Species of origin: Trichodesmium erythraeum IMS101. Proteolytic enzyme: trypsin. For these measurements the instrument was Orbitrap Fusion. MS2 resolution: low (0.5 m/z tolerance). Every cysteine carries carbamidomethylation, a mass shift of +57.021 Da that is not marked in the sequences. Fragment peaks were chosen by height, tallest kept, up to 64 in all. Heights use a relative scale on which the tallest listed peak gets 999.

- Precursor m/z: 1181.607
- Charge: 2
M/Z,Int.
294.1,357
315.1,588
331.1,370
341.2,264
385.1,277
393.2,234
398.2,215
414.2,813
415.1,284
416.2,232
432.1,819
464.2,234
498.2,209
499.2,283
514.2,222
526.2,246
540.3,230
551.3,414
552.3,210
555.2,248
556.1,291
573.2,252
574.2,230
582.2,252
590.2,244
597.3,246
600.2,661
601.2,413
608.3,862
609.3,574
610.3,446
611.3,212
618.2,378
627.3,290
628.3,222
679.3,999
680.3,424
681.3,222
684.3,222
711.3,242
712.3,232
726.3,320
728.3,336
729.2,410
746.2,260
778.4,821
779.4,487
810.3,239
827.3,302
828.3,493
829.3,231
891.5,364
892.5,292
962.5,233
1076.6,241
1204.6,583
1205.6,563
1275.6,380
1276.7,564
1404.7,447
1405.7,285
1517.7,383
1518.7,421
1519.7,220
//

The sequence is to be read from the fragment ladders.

The precursor has m/z 1181.607 and charge 2+, which gives a neutral mass of 2361.199 Da.

y ladder as read from the C-terminus, with water plus a proton (19.018) as the base:
y2 294.1: +275.1 = a gap, perhaps C(+57.02) + D, or F + K/Q, or K/Q + M(+15.99)
y3 393.2: +99.1 = V
y4 464.2: +71.0 = A
y5 551.3: +87.1 = S
y6 608.3: +57.0 = G
y7 679.3: +71.0 = A
y8 778.4: +99.1 = V
y9 891.5: +113.1 = L/I
y10 962.5: +71.0 = A
y11 1076.6: +114.1 = N
y ion 1204.6: +128.0 = a gap, perhaps K/Q, or A + G
y ion 1275.6: +71.0 = A
y ion 1404.7: +129.1 = E
y ion 1517.7: +113.0 = L/I
The last y ion falls 844.5 short of MH+, which corresponds to an unread stretch

b series | from N-terminus | start H+ (1.007):
b ion 331.1: +330.1 = an unread stretch
b ion 432.1: +101.0 = T
b ion 618.2: +186.1 = W
b ion 746.2: +128.0 = K/Q

From b 746.2, y 1517.7 and the neutral mass: 99.3 = V

So far the sequence reads [330.1 Da]TW(K/Q)VLEA[128.0 Da]NALVAGSAV[275.1 Da], with masses in place of the unread parts. Read L as L or I.

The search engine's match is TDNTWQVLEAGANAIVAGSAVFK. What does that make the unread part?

TDN accounts for the 330.1 gap (calc. 330.118).
GA accounts for the 128.0 gap (calc. 128.059).
FK accounts for the 275.1 gap (calc. 275.163).
Peptide mass: 2361.196 Da (calculated).

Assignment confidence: 0.99
Fragment annotation: 679.3 [y7], 608.3 [y6], 778.4 [y8], 432.1 [b4], 414.2 [b4-H2O], 600.2 [b5-H2O], 1204.6 [y13], 828.3 [b7-NH3], 779.4 [y8 M+1], 1404.7 [y15], 680.3 [y7 M+1], 1518.7 [y16 M+1], 551.3 [y5], 729.2 [b6-NH3], 1517.7 [y16], 1275.6 [y14], 618.2 [b5], 331.1 [b3], 891.5 [y9], 294.1 [y2], 728.3 [b6-H2O], 827.3 [b7-H2O], 1405.7 [y15 M+1], 746.2 [b6], 590.2 [a5], 1076.6 [y11], 464.2 [y4], 393.2 [y3], 962.5 [y10], 829.3 [b7-NH3 M+1]